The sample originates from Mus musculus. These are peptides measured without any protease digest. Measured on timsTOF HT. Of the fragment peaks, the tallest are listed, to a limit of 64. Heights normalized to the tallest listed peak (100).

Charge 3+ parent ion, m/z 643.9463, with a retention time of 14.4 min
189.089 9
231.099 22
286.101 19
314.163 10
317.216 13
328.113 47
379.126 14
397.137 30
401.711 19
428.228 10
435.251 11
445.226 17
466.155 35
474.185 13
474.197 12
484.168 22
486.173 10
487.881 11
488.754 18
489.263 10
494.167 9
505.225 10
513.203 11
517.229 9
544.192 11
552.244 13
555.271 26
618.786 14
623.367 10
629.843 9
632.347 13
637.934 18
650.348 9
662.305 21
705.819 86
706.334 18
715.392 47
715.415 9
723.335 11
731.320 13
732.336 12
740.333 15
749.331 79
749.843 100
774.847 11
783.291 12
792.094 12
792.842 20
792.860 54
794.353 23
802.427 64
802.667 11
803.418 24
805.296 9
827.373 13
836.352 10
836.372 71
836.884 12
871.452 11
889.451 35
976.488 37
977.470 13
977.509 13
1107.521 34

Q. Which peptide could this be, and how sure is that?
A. EESSSSSEMSSSGGHFGLK
Assignment confidence: 99%
Also possible: n/a

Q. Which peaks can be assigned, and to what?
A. 705.819 -> y14++ | 749.331 -> y15++ | 836.372 -> y17++ | 802.427 -> y8 | 792.860 -> y16++ | 328.113 -> b3-H2O | 715.392 -> y7 | 976.488 -> y10 | 889.451 -> y9 | 1107.521 -> y11 | 231.099 -> a2 | 662.305 -> y13++ | 401.711 -> y8++ | 488.754 -> y10++ | 637.934 -> p-H2O+++ | 445.226 -> y9++ | 740.333 -> y15-H2O++ | 618.786 -> y12++ | 317.216 -> y3 | 827.373 -> y17-H2O++ | 871.452 -> y9-H2O | 805.296 -> b8-H2O

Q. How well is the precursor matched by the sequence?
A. The calculated m/z is 643.9425, so the error is +5.8 ppm.

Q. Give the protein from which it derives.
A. Seminal vesicle secretory protein 5 (Svs5, P30933), residues 81 to 99.

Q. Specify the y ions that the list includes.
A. y3, y7, y8, y9, y10, y11, y12, y13, y14, y15, y16 and y17.